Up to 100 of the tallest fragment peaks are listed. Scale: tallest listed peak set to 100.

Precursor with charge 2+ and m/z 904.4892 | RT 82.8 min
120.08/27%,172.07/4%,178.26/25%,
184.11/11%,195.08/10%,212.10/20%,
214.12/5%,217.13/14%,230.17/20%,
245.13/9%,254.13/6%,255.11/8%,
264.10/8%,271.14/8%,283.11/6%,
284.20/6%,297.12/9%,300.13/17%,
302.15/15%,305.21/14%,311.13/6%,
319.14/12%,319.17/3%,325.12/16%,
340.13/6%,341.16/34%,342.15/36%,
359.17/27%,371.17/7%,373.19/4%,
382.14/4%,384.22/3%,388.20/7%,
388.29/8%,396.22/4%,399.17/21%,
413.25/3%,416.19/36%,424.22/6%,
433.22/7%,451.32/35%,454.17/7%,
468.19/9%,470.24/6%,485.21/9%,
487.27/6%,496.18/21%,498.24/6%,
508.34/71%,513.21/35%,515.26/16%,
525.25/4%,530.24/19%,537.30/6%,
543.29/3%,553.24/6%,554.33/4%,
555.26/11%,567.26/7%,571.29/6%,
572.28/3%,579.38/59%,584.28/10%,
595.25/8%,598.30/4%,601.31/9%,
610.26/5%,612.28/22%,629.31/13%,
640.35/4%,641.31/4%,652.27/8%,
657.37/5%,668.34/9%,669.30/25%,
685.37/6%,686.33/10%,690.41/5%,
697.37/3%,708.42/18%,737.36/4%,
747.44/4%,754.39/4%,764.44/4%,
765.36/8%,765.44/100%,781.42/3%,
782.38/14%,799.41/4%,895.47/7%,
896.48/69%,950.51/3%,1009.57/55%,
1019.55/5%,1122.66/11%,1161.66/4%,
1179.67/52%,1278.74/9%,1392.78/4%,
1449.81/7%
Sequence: NPFGNVGLLMGEAGK[TMTpro], probability 99%
Theoretical neutral mass: 1806.9623 Da
Precursor error: +0.9 ppm
Explained intensity: 72%
Cleavages seen: 13 of 14
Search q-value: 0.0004
What each peak is:
- 120.08: F immonium
- 172.07: internal-GN
- 184.11: a2
- 195.08: b2-NH3
- 212.10: b2
- 214.12: internal-NV
- 217.13: internal-PF-CO
- 245.13: internal-PF
- 271.14: internal-GNV
- 284.20: internal-GLL
- 302.15: internal-PFG
- 305.21: cleaved tag
- 319.14: internal-FGN
- 341.16: b3-H2O
- 342.15: b3-NH3
- 359.17: b3
- 384.22: internal-NVGL
- 388.20: a4
- 399.17: b4-NH3
- 416.19: b4
- 451.32: y1
- 508.34: y2
- 513.21: b5-NH3
- 515.26: internal-PFGNV
- 530.24: b5
- 572.28: internal-PFGNVG
- 579.38: y3
- 601.31: a6
- 612.28: b6-NH3
- 629.31: b6
- 669.30: b7-NH3
- 686.33: b7
- 690.41: y4-H2O
- 708.42: y4
- 747.44: y5-H2O
- 765.44: y5
- 782.38: b8-NH3
- 799.41: b8
- 896.48: y6
- 1009.57: y7
- 1122.66: y8
- 1161.66: y9-H2O
- 1179.67: y9
- 1278.74: y10
- 1392.78: y11
- 1449.81: y12

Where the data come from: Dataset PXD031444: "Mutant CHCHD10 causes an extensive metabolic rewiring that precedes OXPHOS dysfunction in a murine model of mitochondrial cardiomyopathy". Origin (species): Mus musculus. Sample conditions: material: heart. The protein sample was treated with trypsin for digestion. Tandem mass spectra were obtained on Orbitrap Fusion Lumos by means of HCD fragmentation.